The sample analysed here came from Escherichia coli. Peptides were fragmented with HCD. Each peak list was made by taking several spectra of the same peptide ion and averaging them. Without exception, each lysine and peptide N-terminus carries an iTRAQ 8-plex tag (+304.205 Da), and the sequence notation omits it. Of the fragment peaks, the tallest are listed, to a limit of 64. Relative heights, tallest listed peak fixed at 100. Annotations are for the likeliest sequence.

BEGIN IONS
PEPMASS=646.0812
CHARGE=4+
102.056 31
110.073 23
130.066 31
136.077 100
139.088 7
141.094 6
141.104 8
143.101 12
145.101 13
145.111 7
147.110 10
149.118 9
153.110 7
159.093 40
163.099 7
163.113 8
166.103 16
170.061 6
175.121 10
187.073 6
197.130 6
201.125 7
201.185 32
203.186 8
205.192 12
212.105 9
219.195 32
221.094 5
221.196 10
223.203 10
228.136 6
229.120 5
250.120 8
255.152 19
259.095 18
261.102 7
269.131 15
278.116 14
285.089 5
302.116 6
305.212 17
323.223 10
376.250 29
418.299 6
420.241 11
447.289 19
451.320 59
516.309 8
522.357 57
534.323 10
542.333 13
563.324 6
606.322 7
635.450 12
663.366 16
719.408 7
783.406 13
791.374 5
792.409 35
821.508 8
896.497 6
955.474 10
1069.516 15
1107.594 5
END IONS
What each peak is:
451.320	y1 +K
522.357	y2 +A
635.450	y3 +I
821.508	y5 +GE
376.250	b1 +A
447.289	b2 +A
534.323	b3 +S
663.366	b4 +E
792.409	b5 +E
955.474	b6 +Y
1069.516	b7 +N
516.309	b3-H2O
187.073	int. GE
201.125	int. DL-CO
221.094	int. YG
228.136	int. LN
229.120	int. DL
250.120	int. YN-CO
259.095	int. EE
278.116	int. YN
302.116	int. WD
102.056	E immonium
136.077	Y immonium
159.093	W immonium
305.212	whole tag
Possible peptides:
1. AASEEYNWDLNYGEIAK - confident
Mods: only the fixed ones
Formula: C102[13C]14H173N27[15N]2O37
Monoisotopic mass: 2580.2958 Da
Intensity explained: 56%
Protein: 6-phosphogluconate dehydrogenase, decarboxylating (gnd, P00350)
Location: 342-358
Protein's organism: Escherichia coli
Order not fixed by the main ion series: W8-Y12, G13-E14